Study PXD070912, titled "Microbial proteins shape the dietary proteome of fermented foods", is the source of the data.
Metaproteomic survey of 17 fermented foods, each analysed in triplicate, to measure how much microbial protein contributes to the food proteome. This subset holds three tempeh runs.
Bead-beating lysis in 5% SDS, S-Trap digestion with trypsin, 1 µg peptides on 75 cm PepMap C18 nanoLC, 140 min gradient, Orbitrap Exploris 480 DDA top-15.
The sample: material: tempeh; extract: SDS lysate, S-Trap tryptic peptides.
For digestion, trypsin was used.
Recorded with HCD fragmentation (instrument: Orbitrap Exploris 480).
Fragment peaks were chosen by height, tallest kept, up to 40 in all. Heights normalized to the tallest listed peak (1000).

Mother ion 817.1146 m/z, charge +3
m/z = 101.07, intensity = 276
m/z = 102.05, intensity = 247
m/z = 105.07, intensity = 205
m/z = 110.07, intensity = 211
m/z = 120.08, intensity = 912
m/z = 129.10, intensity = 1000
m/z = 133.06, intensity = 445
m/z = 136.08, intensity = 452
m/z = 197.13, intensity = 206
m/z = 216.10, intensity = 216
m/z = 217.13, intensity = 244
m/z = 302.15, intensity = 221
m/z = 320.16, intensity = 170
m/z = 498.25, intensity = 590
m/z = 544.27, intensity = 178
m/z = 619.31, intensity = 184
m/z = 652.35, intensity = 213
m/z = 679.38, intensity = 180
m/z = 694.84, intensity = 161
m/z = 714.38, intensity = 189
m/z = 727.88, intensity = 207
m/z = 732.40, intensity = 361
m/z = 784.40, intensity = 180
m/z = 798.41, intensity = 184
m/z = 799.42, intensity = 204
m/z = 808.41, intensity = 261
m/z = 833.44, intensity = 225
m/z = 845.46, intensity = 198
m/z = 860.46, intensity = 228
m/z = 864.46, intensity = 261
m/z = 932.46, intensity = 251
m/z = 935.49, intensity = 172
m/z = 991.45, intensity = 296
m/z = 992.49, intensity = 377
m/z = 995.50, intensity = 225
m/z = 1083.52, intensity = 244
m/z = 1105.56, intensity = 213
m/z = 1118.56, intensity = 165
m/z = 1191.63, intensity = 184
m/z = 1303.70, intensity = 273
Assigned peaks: 133.06 y1, 679.38 y6, 864.46 y8, 935.49 y9, 1303.70 y13, 652.35 y13^2+, 320.16 b3, 619.31 b6, 732.40 b7, 302.15 b3-18, 544.27 b5-18, 714.38 b7-18, 101.07 Q immonium, 102.05 E immonium, 120.08 F immonium
Best match: ATFLEGIITSLPTLGAGQSAFKIN
Match probability: 90%
Chemical formula: C112H181N27O34; Calculated monoisotopic mass: 2448.3264 Da; Error: -1.8 ppm; Bonds covered: 8 of 23; Specificity: one end was not made by the enzyme; Residues whose order the peaks leave open: A1-F3, L4-G6, I8-L11, P12-G15, G17-Q18, S19-I23